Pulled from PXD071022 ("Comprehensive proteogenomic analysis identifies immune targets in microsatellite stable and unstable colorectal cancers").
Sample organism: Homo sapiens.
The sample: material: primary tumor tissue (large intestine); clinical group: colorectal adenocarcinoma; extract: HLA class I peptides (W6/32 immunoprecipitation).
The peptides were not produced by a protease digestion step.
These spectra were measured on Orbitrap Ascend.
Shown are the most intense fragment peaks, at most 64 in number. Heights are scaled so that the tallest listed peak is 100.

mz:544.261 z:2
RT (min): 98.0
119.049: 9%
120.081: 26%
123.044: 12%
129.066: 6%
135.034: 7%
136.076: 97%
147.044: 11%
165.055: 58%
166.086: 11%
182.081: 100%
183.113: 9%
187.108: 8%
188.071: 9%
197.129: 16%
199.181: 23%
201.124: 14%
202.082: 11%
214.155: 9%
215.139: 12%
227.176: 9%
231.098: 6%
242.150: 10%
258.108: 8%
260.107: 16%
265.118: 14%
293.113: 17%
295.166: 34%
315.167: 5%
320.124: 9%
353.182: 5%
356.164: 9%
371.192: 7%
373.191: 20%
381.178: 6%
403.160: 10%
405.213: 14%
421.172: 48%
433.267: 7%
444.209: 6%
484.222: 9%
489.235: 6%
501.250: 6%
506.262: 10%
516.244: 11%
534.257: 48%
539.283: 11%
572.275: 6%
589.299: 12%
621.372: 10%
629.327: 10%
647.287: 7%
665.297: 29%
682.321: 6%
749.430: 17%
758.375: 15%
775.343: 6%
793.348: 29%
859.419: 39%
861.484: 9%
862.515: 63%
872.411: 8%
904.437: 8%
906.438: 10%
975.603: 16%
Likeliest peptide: YEQLMQLY, probability 99%
Mods: none | Chemical formula: C50H74N10O15S | Calculated mass: 1086.5056 Da | Matched intensity: 51% | Cleavages seen: 6 of 7 | Protein match: Small ribosomal subunit protein uS19 (RPS15, P62841) | Residues: 30-37 | Observed mass: 1086.507 Da | Residues whose order the peaks leave open: Y1-E2
Peak annotations:
ion	m/z
Imm-Y	136.076
y1	182.081
int. QL-CO	214.155
int. QL	242.150
int. EQ	258.108
int. MQ	260.107
a2	265.118
b2	293.113
y2	295.166
int. EQL-H2O	353.182
int. EQL	371.192
int. QLM	373.191
b3-H2O	403.160
y3-H2O	405.213
b3	421.172
int. QLMQ	501.250
a4	506.262
b4-H2O	516.244
b4	534.257
b5-H2O	647.287
b5	665.297
b6-H2O	775.343
b6	793.348
b7	906.438